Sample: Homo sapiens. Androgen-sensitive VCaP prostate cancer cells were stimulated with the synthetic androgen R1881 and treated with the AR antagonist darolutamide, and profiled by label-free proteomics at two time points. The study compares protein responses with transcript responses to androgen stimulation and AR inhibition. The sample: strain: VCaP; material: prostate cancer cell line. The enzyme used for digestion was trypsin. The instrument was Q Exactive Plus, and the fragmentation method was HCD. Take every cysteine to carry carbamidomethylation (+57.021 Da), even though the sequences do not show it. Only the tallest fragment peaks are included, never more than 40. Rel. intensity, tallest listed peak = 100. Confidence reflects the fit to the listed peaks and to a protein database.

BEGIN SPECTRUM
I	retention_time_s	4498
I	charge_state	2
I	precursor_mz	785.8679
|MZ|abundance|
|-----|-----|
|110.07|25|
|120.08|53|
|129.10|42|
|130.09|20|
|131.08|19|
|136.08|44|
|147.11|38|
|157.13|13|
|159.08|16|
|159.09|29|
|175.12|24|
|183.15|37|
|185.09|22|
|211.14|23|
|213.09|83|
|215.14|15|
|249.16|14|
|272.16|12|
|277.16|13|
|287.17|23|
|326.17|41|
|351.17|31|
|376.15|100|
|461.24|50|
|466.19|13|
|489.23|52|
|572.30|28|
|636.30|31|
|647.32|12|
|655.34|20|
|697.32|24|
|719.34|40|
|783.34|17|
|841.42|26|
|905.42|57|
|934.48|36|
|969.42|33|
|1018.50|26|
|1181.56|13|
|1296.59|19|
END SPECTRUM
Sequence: IPDYLWM(ox)GLDGM(ox)K
How sure: secure
Elemental formula: C71H107N15O21S2
Theoretical neutral mass: 1569.7207 Da
Mass error: +0.3 ppm
Intensity explained: 65%
Bonds covered: 9 of 12
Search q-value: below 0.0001
Protein: Lanosterol synthase (LSS, P48449)
Taxon: Homo sapiens
Residues whose order the peaks leave open: I1-P2, G8-L9, G11-M12
Fragment assignments:
y1-H2O: 129.10
y1-NH3: 130.09
imm(Y): 136.08
y1: 147.11
imm(W): 159.09
a2: 183.15
b2: 211.14
y3-CH4SO: 287.17
b3: 326.17
y3: 351.17
int. PDY: 376.15
a4: 461.24
y4: 466.19
b4: 489.23
y6-CH4SO: 572.30
y6: 636.30
y7-CH4SO: 719.34
y7: 783.34
y8-CH4SO: 905.42
y8: 969.42
y9-CH4SO: 1018.50
y10-CH4SO: 1181.56
y11-CH4SO: 1296.59